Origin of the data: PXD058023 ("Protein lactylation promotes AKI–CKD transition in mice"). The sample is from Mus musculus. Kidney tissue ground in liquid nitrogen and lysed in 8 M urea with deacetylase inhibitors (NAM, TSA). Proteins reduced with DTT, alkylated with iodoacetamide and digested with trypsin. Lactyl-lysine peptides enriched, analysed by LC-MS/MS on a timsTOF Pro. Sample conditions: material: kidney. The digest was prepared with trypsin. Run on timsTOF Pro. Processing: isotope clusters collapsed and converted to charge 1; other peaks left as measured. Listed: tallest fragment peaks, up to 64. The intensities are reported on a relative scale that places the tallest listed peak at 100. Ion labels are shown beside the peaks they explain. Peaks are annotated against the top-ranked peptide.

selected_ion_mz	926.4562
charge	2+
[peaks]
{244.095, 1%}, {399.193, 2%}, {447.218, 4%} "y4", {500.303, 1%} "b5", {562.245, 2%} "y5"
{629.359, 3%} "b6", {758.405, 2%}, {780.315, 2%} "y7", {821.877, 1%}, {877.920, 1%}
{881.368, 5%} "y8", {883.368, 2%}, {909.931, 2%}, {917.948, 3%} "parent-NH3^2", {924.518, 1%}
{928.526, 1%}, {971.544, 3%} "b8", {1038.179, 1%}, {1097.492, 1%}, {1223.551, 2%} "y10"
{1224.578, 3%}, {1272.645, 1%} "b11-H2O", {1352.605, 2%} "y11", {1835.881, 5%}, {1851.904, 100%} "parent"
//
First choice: VISSIEQK(+86.04)TM(+15.99)ADGNEK
P(correct): 40%
Neutral mass: 1850.898 Da